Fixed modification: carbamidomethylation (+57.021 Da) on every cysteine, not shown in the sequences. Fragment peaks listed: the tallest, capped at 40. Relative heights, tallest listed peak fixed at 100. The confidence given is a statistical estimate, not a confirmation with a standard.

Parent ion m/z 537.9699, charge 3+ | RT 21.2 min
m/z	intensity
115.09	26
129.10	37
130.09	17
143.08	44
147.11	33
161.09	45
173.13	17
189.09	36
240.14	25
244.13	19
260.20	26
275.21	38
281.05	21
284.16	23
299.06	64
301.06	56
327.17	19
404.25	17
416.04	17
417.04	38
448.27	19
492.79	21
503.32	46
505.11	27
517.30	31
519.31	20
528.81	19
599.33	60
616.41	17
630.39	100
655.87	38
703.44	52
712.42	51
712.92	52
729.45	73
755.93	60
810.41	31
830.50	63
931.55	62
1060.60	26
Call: TSLLHEEVSLVEKK
Certainty: 99%
Other contenders: n/a
Calculated mass: 1610.8879 Da
Mass error: -0.0 ppm
Bonds covered: 13 of 13
Protein's organism: Homo sapiens
Measured neutral mass: 1610.888 Da
Peak annotations: y1-H2O (129.10), y1-NH3 (130.09), y1 (147.11), a2 (161.09), b2 (189.09), y2 (275.21), b3-H2O (284.16), y3 (404.25), y4 (503.32), y10^2 (599.33), y5 (616.41), y11^2 (655.87), y6 (703.44), y12^2 (712.42), y12^2 13C (712.92), y13^2 (755.93), b7 (810.41), y8 (931.55), y9 (1060.60)
Likely co-fragmented peptide: AATTVLQELK, 2+, precursor 537.31. Ions: b2 (143.08), b3 (244.13), y2 (260.20), y4 (517.30), y5 (630.39), y6 (729.45), y7 (830.50)

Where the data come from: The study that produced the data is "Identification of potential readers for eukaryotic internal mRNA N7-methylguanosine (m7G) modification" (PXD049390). The biological source of the sample is Homo sapiens. Recorded for this sample: strain: HepG2; material: cell lysate; extract: biotinylated RNA probe streptavidin pull-down; fraction: gel band 04. Digested with trypsin. Tandem mass spectra were obtained on Orbitrap Fusion Lumos.